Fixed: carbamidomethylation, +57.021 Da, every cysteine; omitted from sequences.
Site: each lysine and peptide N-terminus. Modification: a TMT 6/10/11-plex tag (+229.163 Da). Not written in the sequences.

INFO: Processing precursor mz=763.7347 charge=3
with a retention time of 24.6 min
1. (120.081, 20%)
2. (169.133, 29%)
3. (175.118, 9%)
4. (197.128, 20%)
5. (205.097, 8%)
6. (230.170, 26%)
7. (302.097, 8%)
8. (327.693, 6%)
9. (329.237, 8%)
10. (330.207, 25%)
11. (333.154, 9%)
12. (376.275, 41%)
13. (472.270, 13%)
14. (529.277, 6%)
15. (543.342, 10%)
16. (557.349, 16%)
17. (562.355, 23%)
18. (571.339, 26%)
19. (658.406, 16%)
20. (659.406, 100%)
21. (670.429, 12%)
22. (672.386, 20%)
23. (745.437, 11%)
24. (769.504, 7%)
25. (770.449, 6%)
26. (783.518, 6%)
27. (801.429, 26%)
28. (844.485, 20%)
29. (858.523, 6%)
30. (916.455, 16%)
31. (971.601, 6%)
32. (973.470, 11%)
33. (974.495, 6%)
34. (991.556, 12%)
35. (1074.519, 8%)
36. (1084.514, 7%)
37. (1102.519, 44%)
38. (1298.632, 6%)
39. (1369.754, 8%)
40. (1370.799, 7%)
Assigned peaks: 376.275 = y1+ +K, 562.355 = y2+ +W, 659.406 = y3+ +P, 330.207 = y3++, 844.485 = y5+ +GQ, 991.556 = y6+ +F, 472.270 = b3+ +GAN, 571.339 = b4+ +V, 672.386 = b5+ +T, 801.429 = b6+ +E, 916.455 = b7+ +N[+0.9840], 973.470 = b8+ +G, 1102.519 = b9+ +E, 1298.632 = b11+ +PV, 1084.514 = b9-H2O+, 543.342 = a4+, 1074.519 = a9+, 169.133 = internal-PV-CO, 197.128 = internal-PV, 205.097 = internal-FG, 302.097 = internal-EN[+0.9840]G, 333.154 = internal-FGQ, 529.277 = internal-PVFGQ, 120.081 = imm(F), 230.170 = intact tag
Candidates, best first:
1. GANVTEN[+0.9840]GEPVFGQPWK [99%]
Monoisotopic mass: 2288.1843 Da | Precursor error: -0.9 ppm | Explained intensity: 80% | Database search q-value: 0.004 | Protein's organism: Qipengyuania flava | Neutral mass: 2288.182 Da | Order not shown by the fragments: G1-N3, P10-V11, G13-Q14

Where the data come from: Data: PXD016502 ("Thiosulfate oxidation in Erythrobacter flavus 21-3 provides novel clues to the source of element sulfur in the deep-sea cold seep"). Source species: Qipengyuania flava. Conditions of this sample: strain: 21-3; genome: CP032228; material: cells; genotype: wild type; medium: 2216E marine broth in artificial seawater. The proteins underwent trypsin digestion. Mass spectrometer: Q Exactive Plus. Fragmentation method: HCD.